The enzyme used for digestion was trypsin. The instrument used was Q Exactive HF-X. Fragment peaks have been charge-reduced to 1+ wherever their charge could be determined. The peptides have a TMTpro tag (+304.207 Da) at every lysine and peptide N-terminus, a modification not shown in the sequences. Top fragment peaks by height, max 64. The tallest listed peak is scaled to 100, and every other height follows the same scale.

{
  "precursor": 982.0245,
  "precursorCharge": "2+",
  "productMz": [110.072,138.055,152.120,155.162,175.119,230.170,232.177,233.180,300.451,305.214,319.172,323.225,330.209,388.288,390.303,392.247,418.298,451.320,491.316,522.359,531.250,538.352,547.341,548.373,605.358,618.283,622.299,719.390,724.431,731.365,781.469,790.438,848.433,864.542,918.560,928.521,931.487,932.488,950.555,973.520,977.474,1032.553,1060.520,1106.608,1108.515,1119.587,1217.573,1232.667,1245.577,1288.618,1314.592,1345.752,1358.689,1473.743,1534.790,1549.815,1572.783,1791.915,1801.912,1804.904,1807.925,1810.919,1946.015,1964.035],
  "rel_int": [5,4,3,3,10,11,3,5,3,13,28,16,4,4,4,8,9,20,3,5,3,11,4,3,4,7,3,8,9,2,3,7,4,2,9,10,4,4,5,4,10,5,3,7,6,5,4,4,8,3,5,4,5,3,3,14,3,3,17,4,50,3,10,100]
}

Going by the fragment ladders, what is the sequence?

The precursor at m/z 982.0245 with charge 2+ has a neutral mass of 1962.034 Da.

y series, read from the C-terminus, beginning at water plus a proton (19.018):
y1 175.119: +156.101 = R
y3 319.172: +144.053 = tentatively G + S, order unknown
y5 531.250: +212.078 = tentatively D + P, order unknown
y6 618.283: +87.033 = S
y7 731.365: +113.082 = L/I
y9 931.487: +200.122 = tentatively L/I + S, or T + V, order unknown
y10 1060.520: +129.033 = E
y? 1358.689: +298.169 = a stretch that the mass alone does not identify
Delta mass, final y ion to intact peptide (MH+): 604.35 = a stretch that the mass alone does not identify

In the b series, reading runs from the N-terminus and begins at a proton (1.007):
b1 392.247: +391.240 = S with the terminal +304.21
b2 491.316: +99.069 = V
b3 605.358: +114.042 = N
b5 790.438: +185.080 = tentatively A + N, or G + Q, order unknown
b7 1032.553: +242.115 = tentatively E + L/I, or N + Q, order unknown
b8 1119.587: +87.034 = S
b9 1232.667: +113.080 = L/I
b10 1345.752: +113.085 = L/I

Between the cleavages of b 790.438 and y 1060.520, by the precursor mass: 113.09 = L/I

From these steps alone: SVN[185.080 Da]LESLLS[212.078 Da][144.053 Da]R. L = Leu or Ile.

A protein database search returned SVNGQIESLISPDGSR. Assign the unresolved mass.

185.080 = GQ (calculated 185.080)
212.078 = PD (calculated 212.080)
144.053 = GS (calculated 144.053)
The peptide's calculated mass is 1962.034 Da.

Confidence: confident, 99%
Peaks accounted for: y1 175.119 | y3 319.172 | y5 531.250 | y6 618.283 | y7 731.365 | y9 931.487 | y10 1060.520 | y13 1358.689 | b1 392.247 | b2 491.316 | b3 605.358 | b5 790.438 | b7 1032.553 | b8 1119.587 | b9 1232.667 | b10 1345.752 | precursor-NH3++ 973.520 | cleaved tag 305.214 | y9 iso1 932.488